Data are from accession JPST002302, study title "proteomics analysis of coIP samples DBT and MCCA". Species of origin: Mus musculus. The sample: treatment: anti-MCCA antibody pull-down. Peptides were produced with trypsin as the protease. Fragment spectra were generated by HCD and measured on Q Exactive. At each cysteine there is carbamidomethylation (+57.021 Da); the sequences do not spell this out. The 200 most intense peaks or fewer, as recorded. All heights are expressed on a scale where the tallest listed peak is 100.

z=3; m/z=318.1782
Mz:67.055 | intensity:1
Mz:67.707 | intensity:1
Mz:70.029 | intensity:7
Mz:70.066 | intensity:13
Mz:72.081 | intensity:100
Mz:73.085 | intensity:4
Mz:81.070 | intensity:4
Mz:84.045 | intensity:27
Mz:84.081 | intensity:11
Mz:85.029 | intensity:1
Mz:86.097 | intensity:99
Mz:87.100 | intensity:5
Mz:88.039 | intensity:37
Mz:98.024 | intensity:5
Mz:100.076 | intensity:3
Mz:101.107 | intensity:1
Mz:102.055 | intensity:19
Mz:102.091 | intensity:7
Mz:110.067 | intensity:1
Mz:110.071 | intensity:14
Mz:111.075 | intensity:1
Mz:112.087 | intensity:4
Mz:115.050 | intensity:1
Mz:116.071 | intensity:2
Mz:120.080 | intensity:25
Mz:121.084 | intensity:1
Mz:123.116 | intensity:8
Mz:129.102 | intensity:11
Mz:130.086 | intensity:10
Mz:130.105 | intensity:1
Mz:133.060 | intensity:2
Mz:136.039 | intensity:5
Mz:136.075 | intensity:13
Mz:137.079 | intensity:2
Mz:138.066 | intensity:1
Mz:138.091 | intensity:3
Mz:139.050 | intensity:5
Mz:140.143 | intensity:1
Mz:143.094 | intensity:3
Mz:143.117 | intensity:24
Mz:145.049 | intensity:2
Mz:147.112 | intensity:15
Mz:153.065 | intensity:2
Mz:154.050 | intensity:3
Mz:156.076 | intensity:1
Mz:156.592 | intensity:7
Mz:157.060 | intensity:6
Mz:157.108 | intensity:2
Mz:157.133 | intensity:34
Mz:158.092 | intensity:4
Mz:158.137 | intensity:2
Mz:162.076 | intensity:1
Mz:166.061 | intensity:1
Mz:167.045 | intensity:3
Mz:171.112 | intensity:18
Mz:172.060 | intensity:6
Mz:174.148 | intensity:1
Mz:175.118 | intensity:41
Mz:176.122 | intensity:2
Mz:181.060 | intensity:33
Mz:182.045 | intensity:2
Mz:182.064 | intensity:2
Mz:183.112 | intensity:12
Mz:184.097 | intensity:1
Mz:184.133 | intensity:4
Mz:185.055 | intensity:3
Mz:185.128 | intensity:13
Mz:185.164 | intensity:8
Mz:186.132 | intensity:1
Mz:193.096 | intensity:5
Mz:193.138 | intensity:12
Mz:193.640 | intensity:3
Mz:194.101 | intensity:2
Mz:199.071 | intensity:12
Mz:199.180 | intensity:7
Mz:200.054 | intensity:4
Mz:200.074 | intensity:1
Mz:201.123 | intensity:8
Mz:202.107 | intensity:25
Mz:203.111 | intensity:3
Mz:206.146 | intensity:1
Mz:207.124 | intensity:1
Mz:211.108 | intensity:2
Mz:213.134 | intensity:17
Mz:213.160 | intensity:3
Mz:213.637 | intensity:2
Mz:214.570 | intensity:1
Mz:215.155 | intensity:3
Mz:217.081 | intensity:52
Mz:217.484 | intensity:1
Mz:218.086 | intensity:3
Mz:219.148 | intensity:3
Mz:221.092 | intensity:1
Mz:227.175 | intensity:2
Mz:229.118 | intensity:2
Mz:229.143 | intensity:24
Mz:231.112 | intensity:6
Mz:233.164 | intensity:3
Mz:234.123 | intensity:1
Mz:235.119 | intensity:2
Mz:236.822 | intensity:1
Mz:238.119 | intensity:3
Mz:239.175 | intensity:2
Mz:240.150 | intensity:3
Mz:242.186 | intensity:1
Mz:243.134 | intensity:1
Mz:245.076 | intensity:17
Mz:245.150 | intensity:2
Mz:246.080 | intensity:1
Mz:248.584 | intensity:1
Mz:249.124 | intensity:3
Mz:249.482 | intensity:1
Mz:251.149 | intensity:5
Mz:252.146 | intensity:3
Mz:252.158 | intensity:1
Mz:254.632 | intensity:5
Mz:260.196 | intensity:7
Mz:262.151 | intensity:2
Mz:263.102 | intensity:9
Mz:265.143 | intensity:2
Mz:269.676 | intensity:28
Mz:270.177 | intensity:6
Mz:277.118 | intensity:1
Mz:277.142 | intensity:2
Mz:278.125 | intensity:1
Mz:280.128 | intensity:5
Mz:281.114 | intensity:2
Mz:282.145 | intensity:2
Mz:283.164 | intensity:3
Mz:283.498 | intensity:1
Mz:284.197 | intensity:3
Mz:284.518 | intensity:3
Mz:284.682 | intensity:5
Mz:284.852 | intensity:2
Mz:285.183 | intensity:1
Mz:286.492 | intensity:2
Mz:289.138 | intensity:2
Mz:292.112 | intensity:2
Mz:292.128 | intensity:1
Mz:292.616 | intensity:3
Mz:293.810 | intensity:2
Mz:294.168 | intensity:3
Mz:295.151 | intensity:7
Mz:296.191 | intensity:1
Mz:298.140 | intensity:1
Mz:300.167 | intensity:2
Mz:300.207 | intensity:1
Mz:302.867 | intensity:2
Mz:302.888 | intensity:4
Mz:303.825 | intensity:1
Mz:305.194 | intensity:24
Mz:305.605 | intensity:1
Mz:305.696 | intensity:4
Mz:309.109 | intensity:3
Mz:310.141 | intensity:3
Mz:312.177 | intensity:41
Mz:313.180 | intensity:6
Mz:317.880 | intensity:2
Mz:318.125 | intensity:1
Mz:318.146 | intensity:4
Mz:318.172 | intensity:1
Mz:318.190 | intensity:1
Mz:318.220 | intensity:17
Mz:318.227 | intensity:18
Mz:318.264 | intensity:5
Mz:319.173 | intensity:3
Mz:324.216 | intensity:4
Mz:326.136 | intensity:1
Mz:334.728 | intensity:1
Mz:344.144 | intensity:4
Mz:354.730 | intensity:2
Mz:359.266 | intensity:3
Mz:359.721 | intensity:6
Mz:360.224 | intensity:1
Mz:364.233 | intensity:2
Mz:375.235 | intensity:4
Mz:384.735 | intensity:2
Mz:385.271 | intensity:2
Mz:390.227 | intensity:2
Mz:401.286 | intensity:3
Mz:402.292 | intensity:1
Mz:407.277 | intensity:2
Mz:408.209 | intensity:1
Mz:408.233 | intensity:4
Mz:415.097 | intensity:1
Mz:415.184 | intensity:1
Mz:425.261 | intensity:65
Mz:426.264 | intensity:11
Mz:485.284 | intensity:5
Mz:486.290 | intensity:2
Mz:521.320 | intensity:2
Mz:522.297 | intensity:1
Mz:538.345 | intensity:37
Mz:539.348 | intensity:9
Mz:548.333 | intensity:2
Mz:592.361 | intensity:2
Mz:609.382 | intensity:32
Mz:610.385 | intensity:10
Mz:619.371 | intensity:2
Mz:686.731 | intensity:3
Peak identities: immonium V = 72.081, immonium V iso1 = 73.085, immonium E-H2O = 84.045, immonium L/I = 86.097, immonium L/I iso1 = 87.100, a1 = 88.039, immonium E = 102.055, immonium H = 110.071, immonium H iso1 = 111.075, immonium R-NH3 = 112.087, int(VA-CO) = 143.117, y2(2+) = 156.592, y1-H2O = 157.108, int(AL-CO) = 157.133, y1-NH3 = 158.092, int(AL-CO) iso1 = 158.137, int(VA) = 171.112, y1 = 175.118, y1 iso1 = 176.122, int(AL) = 185.128, int(AL) iso1 = 186.132, int(LL-CO) = 199.180, int(EV-CO) = 201.123, int(EV-H2O) = 211.108, y3(2+) = 213.134, y3(2+) iso1 = 213.637, a2 = 217.081, a2 iso1 = 218.086, int(LL) = 227.175, int(EV) = 229.118, y6(3+) = 236.822, b2 = 245.076, b2 iso1 = 246.080, int(LH) = 251.149, y4(2+) = 269.676, y4(2+) iso1 = 270.177, int(VAL) = 284.197, y2-H2O = 294.168, y2-NH3 = 295.151, y5(2+) = 305.194, y5(2+) iso1 = 305.696, y2 = 312.177, y2 iso1 = 313.180, b3-H2O = 326.136, b3 = 344.144, y6(2+) = 354.730, int(LLH) = 364.233, y3-NH3 = 408.233, b4 = 415.184, y3 = 425.261, y3 iso1 = 426.264, y4-NH3 = 521.320, y4 = 538.345, y4 iso1 = 539.348, y5-NH3 = 592.361, y5 = 609.382, y5 iso1 = 610.385
Candidates, best first:
1. DEVALLHR (high, 99%)
Formula: C41H69N13O13
Precursor error: -1.1 ppm
Explained intensity: 60%
Cleavages seen: 6 of 7
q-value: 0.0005
From protein: Calcium homeostasis modulator protein 4 (Calhm4, Q8CE93)
Protein's organism: Mus musculus
Observed mass: 951.513 Da
Residues whose order the peaks leave open: D1-E2